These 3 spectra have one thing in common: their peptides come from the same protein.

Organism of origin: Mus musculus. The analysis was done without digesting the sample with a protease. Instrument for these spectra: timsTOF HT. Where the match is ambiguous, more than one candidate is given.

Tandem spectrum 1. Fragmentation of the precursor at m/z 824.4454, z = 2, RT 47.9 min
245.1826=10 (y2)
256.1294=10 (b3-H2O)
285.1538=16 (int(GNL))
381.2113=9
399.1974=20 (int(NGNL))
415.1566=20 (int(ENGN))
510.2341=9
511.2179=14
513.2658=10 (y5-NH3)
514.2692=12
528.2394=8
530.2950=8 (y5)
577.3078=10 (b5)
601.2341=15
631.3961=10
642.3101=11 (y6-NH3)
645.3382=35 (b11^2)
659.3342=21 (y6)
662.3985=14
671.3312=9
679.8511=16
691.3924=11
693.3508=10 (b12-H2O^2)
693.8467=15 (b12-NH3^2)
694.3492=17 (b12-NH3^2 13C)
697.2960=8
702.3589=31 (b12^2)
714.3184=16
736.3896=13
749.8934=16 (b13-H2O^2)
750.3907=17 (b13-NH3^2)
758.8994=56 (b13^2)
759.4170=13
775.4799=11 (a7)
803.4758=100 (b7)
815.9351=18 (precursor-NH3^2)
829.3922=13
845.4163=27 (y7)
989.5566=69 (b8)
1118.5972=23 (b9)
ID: ATTFRLLWENGNLL
ID confidence: near certain

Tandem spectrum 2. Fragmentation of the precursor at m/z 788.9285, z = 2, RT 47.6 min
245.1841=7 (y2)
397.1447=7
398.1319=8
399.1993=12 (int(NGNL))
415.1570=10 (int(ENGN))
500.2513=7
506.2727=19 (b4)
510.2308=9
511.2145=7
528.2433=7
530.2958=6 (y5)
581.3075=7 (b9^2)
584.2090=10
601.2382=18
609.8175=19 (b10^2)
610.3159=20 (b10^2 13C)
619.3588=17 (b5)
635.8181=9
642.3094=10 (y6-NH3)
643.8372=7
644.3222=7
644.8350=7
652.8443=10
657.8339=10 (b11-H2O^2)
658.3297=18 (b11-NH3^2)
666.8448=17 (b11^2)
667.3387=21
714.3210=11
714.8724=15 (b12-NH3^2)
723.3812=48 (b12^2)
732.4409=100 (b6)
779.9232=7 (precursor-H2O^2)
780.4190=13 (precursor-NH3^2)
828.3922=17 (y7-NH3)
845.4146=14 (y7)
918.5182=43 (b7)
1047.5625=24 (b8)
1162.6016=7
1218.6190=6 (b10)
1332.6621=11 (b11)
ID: TTFRLLWENGNLL
ID confidence: near certain

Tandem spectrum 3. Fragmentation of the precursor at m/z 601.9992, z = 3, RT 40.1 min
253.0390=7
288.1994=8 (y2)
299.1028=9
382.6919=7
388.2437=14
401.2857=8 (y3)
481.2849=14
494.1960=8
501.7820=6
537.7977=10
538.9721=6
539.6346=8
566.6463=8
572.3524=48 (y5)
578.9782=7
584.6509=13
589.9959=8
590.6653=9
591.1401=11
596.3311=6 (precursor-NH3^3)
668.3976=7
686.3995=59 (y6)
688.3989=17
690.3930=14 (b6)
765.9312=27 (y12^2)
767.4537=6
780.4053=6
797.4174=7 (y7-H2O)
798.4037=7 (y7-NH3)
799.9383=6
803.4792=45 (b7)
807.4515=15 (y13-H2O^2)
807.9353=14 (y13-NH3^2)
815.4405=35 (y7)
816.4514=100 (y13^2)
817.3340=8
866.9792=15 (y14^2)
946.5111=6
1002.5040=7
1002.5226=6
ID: ATTFRLLWENGNLLR
ID confidence: near certain

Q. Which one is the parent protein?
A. Complement C3 (C3, P01027).